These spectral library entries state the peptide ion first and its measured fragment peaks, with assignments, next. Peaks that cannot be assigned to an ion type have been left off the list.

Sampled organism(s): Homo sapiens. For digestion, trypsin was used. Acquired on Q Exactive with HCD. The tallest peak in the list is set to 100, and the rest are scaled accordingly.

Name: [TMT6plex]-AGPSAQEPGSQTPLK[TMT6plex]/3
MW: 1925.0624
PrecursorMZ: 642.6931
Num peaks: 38
155.080 11 int. GP
200.102 2 int. AQ
216.097 4 int. SQ
224.103 5 int. GPS-H2O
230.170 26 whole tag
242.113 9 int. GPS
258.106 3 int. QE
273.212 3 a1
293.709 13 y3++
301.207 11 b1
358.228 13 b2
370.171 10 int. PGSQ
376.275 49 y1
471.219 3 int. PGSQT
489.359 24 y2
514.316 6 a4
519.809 5 y8-H2O++
524.302 14 b4-H2O
528.814 4 y8++
542.312 24 b4
585.354 14 a5
586.411 100 y3
595.339 4 b5-H2O
613.349 29 b5
687.459 20 y4
713.414 12 a6
741.408 44 b6
798.486 3 y5-NH3
815.516 3 y5
842.454 24 a7
853.429 3 b7-NH3
870.450 56 b7
959.572 4 y7
1024.521 3 b9
1038.617 3 y8-H2O
1056.624 8 y8
1093.549 3 b10-H2O
1111.553 3 b10
Posterior probability: 99%

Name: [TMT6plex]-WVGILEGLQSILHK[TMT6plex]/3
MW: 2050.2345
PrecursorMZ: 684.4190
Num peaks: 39
143.118 5 int. GI-CO
171.113 7 int. GI
198.088 11 int. QS-H2O
216.098 3 int. QS
223.156 3 int. LH-CO
230.171 62 whole tag
242.150 3 int. LQ
243.134 10 int. LE
251.150 6 int. LH
257.171 42 y2++
270.182 2 int. VGI
299.171 3 int. GLQ
300.156 7 int. LEG
311.172 3 int. LQS-H2O
313.713 8 y3++
329.183 2 int. LQS
376.276 100 y1
388.255 5 a1
416.250 23 b1
469.289 7 y6-NH3++
495.324 2 y2-H2O
513.335 97 y2
515.317 18 b2
572.340 44 b3
626.419 49 y3
739.505 10 y4
798.509 39 b5
826.535 23 y5
899.560 3 a6
927.551 24 b6
936.580 2 y6-H2O
937.568 8 y6-NH3
954.596 4 y6
984.572 66 b7
1069.659 8 a8
1097.656 19 b8
1124.699 3 y8
1225.715 5 b9
1294.742 10 b10-H2O
Posterior probability: 99%